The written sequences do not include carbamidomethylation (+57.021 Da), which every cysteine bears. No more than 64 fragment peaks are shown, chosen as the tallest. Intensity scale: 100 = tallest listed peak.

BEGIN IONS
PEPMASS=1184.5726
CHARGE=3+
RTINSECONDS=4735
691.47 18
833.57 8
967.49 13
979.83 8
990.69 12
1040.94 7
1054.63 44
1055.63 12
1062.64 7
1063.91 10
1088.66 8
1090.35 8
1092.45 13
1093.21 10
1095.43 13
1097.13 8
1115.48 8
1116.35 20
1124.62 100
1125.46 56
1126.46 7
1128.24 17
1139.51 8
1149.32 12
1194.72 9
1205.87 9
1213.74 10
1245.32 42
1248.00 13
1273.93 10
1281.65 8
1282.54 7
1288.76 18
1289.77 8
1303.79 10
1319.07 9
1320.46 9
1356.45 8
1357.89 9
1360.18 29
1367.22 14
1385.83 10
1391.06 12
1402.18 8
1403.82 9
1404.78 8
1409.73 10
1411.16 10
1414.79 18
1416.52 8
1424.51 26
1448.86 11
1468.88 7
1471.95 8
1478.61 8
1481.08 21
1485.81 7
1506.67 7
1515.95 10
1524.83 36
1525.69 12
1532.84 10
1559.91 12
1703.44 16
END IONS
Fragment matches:
  691.47 y6
  1054.63 y9 +SYI
  1288.76 y11 +YA
  1403.82 y12 +D
  1532.84 y13 +E
  1245.32 y22 2+
  1360.18 y24 2+ +ND
  1524.83 y27 2+ +SLE
  833.57 b8
  1062.64 b10 +ND
  1303.79 b12 +IK
  1703.44 b31 2+
  1385.83 y12-H2O
  1515.95 y27-H2O 2+
  967.49 y8 or y17 2+
  1055.63 y9 13C
  1289.77 y11 13C
  1404.78 y12 13C
Peptide: GDFLASLENDIKPAFGTN[Deamidated]QEDYASYIM[Oxidation]NGIIK
Assignment confidence: tentative
Could also be: GDFLASLENDIKPAFGTNQ[Deamidated]EDYASYIM[Oxidation]NGIIK, doubtful; GDFLASLENDIKPAFGTNQEDYASYIM[Oxidation]NGIIK picked at isotope +1, doubtful; GDFLASLEN[Deamidated]DIKPAFGTNQEDYASYIM[Oxidation]NGIIK, doubtful
Neutral mass: 3550.696 Da

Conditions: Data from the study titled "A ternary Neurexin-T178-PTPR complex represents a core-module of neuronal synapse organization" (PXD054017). The study's record names Mus musculus and Rattus norvegicus. Multi-epitope affinity purifications with many antibodies against synaptic proteins, using solubilized mouse brain membranes, were analysed by label-free MS to map trans-synaptic protein networks; IgG and target-knockout APs serve as negative controls. Knockdown of the tetraspanin T178B in cultured neurons tested its role in the Neurexin-T178-PTPR core module. Experimental condition: material: brain membrane fraction; treatment: affinity purification with anti-GBRG2; method: Orbitrap Elite, CID top10. Protease: trypsin. Expect fragment mass errors of up to 0.5 m/z.